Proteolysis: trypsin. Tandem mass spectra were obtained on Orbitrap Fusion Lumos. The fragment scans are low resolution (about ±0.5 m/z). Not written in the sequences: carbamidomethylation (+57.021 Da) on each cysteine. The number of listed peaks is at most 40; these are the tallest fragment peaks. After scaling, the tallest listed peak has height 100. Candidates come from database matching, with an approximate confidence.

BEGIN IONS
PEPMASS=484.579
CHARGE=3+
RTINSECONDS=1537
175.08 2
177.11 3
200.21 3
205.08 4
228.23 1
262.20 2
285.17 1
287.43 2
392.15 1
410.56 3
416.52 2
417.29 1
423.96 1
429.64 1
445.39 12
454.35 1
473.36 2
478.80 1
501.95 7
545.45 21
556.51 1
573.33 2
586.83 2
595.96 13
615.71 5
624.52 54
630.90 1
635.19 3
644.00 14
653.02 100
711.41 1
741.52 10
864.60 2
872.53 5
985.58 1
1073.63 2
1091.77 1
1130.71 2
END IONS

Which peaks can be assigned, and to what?
445.39: y8++, 501.95: y9++, 545.45: y10++, 595.96: y11++, 624.52: y12++, 653.02: y13++, 205.08: b2, 262.20: b3, 872.53: y8-NH3, 644.00: y13-H2O++, 1130.71: b12-H2O, 177.11: a2

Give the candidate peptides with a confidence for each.
  FGGTSLGSGDRIER (high, 99%)

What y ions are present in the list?
y8, y9, y10, y11, y12 and y13.